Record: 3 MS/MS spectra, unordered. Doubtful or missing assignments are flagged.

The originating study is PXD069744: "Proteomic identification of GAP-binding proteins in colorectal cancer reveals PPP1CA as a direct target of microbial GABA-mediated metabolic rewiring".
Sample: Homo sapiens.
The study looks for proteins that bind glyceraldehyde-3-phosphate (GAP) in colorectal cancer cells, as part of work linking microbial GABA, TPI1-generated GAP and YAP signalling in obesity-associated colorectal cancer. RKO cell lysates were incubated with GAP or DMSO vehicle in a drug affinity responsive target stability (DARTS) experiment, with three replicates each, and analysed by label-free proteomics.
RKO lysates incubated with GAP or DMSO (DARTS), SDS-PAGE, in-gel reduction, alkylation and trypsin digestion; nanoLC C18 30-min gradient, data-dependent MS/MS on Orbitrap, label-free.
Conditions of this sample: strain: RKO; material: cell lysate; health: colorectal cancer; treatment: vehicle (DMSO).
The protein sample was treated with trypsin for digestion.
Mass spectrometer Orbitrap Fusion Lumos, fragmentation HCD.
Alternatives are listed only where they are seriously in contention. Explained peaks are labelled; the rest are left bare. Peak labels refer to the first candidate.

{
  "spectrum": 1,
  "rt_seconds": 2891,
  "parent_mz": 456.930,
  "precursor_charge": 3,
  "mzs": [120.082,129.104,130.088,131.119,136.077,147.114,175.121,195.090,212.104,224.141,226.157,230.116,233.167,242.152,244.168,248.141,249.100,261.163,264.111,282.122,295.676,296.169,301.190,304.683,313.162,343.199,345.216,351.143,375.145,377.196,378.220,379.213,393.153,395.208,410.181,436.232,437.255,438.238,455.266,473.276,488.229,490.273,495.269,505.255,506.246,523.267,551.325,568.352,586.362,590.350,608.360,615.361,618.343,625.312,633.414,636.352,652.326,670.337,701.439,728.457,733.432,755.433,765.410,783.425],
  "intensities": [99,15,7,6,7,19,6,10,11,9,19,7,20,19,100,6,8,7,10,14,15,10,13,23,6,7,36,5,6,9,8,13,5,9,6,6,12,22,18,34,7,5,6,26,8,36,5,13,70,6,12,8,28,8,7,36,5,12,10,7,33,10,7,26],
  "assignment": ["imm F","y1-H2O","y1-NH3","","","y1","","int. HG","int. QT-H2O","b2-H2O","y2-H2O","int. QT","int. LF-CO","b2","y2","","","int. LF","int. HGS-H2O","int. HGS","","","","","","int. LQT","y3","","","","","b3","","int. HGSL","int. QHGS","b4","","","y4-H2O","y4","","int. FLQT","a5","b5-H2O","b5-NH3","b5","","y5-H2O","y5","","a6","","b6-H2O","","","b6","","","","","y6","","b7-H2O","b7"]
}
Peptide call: LQHGSLFLQTPK
Probability correct: 99%
Monoisotopic mass: 1367.7561 Da
Species: Homo sapiens

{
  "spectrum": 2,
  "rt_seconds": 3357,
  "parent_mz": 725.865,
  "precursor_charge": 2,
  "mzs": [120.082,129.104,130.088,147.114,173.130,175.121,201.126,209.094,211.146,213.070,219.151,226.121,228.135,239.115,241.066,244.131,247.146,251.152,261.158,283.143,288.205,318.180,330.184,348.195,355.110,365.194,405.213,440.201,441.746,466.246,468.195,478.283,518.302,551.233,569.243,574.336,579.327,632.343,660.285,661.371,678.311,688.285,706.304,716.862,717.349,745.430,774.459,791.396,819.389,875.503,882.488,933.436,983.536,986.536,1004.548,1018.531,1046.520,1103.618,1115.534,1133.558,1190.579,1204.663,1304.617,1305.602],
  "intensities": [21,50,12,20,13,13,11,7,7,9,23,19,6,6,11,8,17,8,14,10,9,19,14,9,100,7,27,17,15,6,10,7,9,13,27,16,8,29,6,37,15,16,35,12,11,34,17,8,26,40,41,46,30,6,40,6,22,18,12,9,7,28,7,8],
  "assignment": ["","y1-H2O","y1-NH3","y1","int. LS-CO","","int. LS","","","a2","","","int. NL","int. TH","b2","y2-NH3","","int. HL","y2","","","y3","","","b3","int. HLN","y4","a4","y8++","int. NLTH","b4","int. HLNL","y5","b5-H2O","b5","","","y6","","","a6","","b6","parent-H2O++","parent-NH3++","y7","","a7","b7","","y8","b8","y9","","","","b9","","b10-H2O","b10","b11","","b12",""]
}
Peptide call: C[Pyro-carbamidomethyl]PNLTHLNLSGNK
Probability correct: 75%
Could also be: something else [25%]

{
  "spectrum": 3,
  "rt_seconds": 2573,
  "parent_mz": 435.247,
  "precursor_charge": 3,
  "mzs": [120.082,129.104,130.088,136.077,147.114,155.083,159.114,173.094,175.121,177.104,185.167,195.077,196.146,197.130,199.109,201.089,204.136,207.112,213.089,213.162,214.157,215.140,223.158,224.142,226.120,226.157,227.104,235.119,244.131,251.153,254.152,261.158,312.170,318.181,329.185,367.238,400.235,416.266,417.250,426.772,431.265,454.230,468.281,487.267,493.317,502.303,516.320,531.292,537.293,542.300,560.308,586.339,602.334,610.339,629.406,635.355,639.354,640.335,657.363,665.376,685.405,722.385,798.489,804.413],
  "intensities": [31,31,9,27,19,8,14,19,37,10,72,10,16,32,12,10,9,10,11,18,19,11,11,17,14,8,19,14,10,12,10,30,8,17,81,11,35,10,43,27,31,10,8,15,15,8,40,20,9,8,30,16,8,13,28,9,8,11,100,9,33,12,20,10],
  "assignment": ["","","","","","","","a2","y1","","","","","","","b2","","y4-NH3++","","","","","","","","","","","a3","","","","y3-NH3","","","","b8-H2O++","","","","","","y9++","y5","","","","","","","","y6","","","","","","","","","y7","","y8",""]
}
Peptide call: AEAPHIVVGTPGR
Probability correct: 90%
Monoisotopic mass: 1302.7044 Da
Species: Homo sapiens